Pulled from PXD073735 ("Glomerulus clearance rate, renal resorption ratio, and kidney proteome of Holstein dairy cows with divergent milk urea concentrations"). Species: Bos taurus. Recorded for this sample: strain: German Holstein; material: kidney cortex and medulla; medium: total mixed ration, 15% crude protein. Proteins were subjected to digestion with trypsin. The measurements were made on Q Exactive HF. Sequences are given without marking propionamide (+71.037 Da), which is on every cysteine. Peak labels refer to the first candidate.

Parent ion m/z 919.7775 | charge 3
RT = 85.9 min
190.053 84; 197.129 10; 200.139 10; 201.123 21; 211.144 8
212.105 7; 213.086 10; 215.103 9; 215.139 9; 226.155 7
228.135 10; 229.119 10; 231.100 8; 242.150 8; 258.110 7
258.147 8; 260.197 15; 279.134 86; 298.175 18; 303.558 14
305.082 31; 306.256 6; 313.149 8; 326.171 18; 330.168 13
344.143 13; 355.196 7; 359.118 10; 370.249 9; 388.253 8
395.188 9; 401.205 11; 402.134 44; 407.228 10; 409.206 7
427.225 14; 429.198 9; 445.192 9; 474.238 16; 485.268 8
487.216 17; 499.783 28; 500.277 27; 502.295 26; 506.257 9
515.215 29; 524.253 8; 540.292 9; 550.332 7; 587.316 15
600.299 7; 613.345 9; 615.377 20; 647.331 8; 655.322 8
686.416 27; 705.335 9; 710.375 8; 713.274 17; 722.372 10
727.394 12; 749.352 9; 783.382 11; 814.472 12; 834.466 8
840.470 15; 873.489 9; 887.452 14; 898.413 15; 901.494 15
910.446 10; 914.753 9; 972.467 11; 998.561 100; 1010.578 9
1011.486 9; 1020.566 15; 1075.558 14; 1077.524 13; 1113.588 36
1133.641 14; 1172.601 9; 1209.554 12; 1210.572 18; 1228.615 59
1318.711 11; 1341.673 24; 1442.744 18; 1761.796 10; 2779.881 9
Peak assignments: 190.053: b1, 260.197: y2, 298.175: int PLS, 305.082: b2, 313.149: int PSQ, 326.171: int DPL, 344.143: int DDL, 359.118: int QDD, 388.253: y3, 402.134: b3, 427.225: int QALN, 445.192: int DDLT, 485.268: y4-NH3, 499.783: y9++, 502.295: y4, 515.215: b4, 615.377: y5, 686.416: y6, 713.274: b6-H2O, 814.472: y7, 901.494: y8, 998.561: y9, 1113.588: y10, 1228.615: y11, 1442.744: y13
Possible peptides:
1. (+42.01)-M(+15.99)DPLSELQDDLTLDDPSQALNQLK [99%]
Modifications: acetylation on the N-terminus and oxidation on M1
Molecular formula: C116H189N29O46S
Monoisotopic mass: 2756.3062 Da
Intensity explained: 46%
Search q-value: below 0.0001
Protein: Rho GTPase activating protein 1 (ARHGAP1, A0AAA9SMB1)
Measured neutral mass: 2756.311 Da